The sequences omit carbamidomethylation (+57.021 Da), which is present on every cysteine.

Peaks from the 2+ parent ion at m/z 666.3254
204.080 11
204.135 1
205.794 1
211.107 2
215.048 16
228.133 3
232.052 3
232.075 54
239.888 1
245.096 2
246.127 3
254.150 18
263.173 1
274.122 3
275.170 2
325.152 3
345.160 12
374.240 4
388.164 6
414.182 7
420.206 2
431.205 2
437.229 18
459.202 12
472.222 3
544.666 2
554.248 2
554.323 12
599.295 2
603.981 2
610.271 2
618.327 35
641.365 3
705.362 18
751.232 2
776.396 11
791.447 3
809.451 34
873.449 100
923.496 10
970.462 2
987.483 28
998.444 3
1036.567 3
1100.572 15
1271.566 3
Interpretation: ACLNPASPM(+15.99)VQK (0.99)
PTMs: oxidation on M9
Precursor error: -0.8 ppm
Explained intensity: 81%
Bonds covered: 8 of 11
Source protein: C-X-C motif chemokine 3 (CXCL3, P19876)
Organism: Homo sapiens
Annotated peaks: {"204.08": "a(2)+", "228.13": "internal LN", "232.08": "b(2)+", "245.10": "internal PM(+15.99)", "246.13": "internal CL-CO", "274.12": "internal CL", "275.17": "y(2)+", "345.16": "b(3)+", "374.24": "y(3)+", "388.16": "internal CLN", "431.21": "a(4)+", "437.23": "y(8)++", "459.20": "b(4)+", "472.22": "internal PM(+15.99)VQ", "610.27": "b(6)-NH3+", "618.33": "y(5)+", "641.37": "y(6)-CH4SO+", "705.36": "y(6)+", "776.40": "y(7)+", "809.45": "y(8)-CH4SO+", "873.45": "y(8)+", "923.50": "y(9)-CH4SO+", "970.46": "y(9)-NH3+", "987.48": "y(9)+", "1100.57": "y(10)+"}

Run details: In terms of species, the sample is from Homo sapiens. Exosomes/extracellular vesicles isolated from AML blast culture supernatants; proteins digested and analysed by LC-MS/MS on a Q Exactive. Peptides were generated by digestion with trypsin. Spectra were acquired by HCD fragmentation.